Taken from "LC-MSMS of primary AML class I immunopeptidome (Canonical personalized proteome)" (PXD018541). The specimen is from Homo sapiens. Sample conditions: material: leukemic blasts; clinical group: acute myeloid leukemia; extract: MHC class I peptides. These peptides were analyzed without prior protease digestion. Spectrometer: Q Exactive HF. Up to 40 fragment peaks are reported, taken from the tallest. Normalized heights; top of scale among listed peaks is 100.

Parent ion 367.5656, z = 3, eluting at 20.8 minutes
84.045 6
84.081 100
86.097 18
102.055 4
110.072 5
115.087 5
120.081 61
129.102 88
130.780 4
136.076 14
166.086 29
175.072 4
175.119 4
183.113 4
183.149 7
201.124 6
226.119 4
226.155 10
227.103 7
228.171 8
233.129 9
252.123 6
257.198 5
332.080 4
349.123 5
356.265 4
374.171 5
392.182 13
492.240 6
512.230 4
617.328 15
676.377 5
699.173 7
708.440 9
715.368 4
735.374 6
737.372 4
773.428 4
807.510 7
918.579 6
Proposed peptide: KVKKPKPEF
Estimated confidence: confident, 99%
Elemental formula: C53H89N13O12 | Theoretical neutral mass: 1099.6754 Da | Matched intensity: 49% | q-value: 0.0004 | Protein: DnaJ homolog subfamily C member 1 (DNAJC1, Q96KC8) | Neutral mass: 1099.675 Da | Order taken from the database: K1-V2, P5-K6, P7-E8
Interpreted peaks:
84.081	imm(K-17)
120.081	imm(F)
166.086	y1
617.328	y5
392.182	y3
228.171	b2
84.045	imm(E-18)
918.579	b8-17
374.171	y3-18
356.265	b3
102.055	imm(E)